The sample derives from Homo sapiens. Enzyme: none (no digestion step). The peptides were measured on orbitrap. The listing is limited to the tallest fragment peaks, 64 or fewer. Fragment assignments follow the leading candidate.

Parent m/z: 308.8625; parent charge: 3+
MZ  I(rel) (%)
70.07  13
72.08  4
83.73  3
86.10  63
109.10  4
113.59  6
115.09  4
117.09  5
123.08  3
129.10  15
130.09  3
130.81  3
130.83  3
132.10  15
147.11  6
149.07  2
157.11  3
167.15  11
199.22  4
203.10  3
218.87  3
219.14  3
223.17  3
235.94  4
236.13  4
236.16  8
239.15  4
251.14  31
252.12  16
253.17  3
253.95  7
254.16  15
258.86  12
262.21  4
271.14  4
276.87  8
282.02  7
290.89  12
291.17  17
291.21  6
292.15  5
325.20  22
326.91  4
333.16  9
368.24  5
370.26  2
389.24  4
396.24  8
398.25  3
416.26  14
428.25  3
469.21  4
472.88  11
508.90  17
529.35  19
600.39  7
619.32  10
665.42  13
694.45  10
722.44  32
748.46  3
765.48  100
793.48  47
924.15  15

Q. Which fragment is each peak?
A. 132.10: y1 +L; 416.26: y4 +RGA; 529.35: y5 +L; 600.39: y6 +A; 254.16: b2 +RP; 325.20: b3 +A; 396.24: b4 +A; 665.42: b6 +LR; 722.44: b7 +G; 793.48: b8 +A; 398.25: y4-H2O; 368.24: a4; 694.45: a7; 765.48: a8; 70.07: imm P; 86.10: imm L/I

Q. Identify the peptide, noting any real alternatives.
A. RPAALRGAL, secure, 99%

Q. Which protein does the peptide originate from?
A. Ribonuclease T2 (RNASET2, O00584), residues 2 to 10.